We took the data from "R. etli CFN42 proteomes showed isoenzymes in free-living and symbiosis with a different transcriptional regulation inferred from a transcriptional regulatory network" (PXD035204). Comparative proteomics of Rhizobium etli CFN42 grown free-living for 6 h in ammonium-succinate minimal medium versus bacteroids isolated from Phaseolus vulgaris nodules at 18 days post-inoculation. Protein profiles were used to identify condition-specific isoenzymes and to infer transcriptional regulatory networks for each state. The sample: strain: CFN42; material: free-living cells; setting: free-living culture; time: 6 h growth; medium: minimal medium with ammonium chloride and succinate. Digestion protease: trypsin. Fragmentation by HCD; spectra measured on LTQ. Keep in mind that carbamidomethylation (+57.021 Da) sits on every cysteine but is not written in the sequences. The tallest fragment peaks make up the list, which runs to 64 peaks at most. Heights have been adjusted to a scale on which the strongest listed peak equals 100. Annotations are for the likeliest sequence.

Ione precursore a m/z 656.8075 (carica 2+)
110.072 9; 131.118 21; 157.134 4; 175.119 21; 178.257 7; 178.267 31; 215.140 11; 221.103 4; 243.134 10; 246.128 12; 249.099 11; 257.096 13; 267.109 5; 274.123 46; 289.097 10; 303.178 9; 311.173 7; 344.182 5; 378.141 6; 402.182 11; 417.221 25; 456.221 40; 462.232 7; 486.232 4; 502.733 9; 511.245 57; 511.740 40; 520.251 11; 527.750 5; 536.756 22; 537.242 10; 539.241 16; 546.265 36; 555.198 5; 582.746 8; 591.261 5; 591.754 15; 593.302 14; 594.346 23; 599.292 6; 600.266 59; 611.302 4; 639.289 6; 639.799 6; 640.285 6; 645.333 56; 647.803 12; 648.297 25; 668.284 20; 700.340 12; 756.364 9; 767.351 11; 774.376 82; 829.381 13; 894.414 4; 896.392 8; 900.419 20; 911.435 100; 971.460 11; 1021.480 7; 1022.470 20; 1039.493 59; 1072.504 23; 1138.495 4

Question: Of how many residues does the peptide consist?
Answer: The peptide is 11 residues long.

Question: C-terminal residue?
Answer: R, arginine.

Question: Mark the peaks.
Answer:
  110.07 immonium H
  175.12 y1
  246.13 a2
  249.10 internal-HE-18
  267.11 internal-HE
  274.12 b2
  289.10 internal-CQ
  303.18 y3
  402.18 b3
  417.22 y4
  456.22 y8(2+)
  511.25 y9-18(2+)
  511.74 y9-17(2+)
  520.25 y9(2+)
  539.24 b4
  546.27 y5
  555.20 internal-CQHE
  591.26 y10-18(2+)
  591.75 y10-17(2+)
  600.27 y10(2+)
  640.29 a5
  645.33 y6
  647.80 precursor-18(2+)
  648.30 precursor-17(2+)
  668.28 b5
  756.36 y7-18
  767.35 b6
  774.38 y7
  894.41 y8-17
  896.39 b7
  911.44 y8
  1021.48 y9-18
  1022.47 y9-17
  1039.49 y9
  1138.50 b10

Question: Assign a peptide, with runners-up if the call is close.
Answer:
* LCQHEVENGAR (0.99)

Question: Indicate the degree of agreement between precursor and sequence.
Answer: m/z (calc) = 656.8068; error = +1.1 ppm.

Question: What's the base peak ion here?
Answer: m/z 911.435: y8, the last 8 residues (HEVENGAR), charge 1+.

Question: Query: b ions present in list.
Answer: b2, b3, b4, b5, b6, b7 and b10.